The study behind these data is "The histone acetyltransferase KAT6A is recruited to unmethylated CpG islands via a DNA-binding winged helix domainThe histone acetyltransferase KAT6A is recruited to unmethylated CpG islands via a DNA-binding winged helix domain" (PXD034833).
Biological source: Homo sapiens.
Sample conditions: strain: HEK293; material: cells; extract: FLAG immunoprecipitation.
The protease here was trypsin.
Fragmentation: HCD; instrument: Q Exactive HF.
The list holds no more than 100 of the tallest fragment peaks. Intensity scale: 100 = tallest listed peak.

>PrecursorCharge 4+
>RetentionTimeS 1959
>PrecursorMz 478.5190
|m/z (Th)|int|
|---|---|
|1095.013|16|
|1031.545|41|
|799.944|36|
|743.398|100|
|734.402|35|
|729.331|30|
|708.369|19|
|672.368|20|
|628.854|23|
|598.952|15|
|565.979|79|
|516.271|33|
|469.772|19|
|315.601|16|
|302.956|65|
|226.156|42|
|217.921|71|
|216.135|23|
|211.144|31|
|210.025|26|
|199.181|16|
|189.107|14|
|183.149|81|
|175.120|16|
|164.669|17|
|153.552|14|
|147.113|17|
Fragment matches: 147.113 y1 +K, 1031.545 y10, 516.271 y10^2, 628.854 y12^2 +PK, 672.368 y13^2 +S, 743.398 y15^2 +AA, 799.944 y16^2 +L, 565.979 y17^3 +P, 216.135 b2 +SK, 734.402 y15-H2O^2, 183.149 PL-CO internal, 211.144 PL internal, 226.156 KP internal
Top candidate: SKPLAASPKPAGLKESSDK (90%)
Modifications: none
Molecular formula: C83H143N23O28
Error: -0.2 ppm
Intensity explained: 61%
Order not shown by the fragments: S1-K2, P8-K9, P10-D18